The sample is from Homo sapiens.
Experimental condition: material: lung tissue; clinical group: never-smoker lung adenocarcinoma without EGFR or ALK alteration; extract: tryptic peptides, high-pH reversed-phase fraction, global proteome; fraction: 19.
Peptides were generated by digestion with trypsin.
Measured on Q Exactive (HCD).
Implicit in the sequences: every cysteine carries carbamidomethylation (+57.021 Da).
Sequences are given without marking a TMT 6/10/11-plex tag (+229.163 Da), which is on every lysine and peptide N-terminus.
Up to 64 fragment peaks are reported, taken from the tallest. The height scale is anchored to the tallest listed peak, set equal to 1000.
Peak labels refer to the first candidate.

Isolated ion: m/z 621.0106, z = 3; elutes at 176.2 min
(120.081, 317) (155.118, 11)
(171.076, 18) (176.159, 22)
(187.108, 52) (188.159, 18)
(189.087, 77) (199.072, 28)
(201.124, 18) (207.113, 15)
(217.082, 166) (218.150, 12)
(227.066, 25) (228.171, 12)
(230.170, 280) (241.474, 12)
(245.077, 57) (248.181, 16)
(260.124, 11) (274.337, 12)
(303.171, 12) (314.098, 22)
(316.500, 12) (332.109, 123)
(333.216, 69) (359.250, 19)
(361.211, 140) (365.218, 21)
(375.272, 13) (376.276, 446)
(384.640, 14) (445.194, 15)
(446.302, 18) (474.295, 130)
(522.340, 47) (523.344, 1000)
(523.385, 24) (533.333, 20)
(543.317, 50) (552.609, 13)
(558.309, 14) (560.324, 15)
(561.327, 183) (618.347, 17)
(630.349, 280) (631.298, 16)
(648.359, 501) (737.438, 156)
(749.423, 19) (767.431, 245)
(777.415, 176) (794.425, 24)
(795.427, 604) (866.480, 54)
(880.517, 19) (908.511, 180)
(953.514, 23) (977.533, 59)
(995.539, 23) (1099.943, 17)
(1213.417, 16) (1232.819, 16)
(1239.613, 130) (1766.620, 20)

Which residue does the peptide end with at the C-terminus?
Residue: lysine (K).

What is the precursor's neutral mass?
1860.010 Da, where the mass equals 3 times (m/z − 1.00728).

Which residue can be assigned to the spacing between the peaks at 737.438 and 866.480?
Difference 129.042, in line with glutamate (E) (residue mass 129.043).

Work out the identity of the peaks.
376.28 y1 +K | 523.34 y2 +F | 737.44 y4 +DV | 866.48 y5 +E | 953.51 y6 +S | 361.21 b1 +M | 474.30 b2 +L | 561.33 b3 +S | 648.36 b4 +S | 795.43 b5 +F | 908.51 b6 +L | 995.54 b7 +S | 1239.61 b9 +ED | 359.25 y1-NH3 | 543.32 b3-H2O | 630.35 b4-H2O | 777.42 b5-H2O | 977.53 b7-H2O | 333.22 a1 | 446.30 a2 | 533.33 a3 | 767.43 a5 | 880.52 a6 | 189.09 SE-CO internal | 199.07 SE-H2O internal | 201.12 LS internal | 217.08 SE internal | 227.07 ED-H2O internal | 245.08 ED internal | 314.10 SED-H2O internal | 332.11 SED internal | 445.19 LSED internal | 120.08 imm. F | 230.17 tag ion

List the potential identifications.
MLSSFLSEDVFK
Match confidence: 99%

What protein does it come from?
Aminopeptidase N (ANPEP, P15144), residues 486 to 497.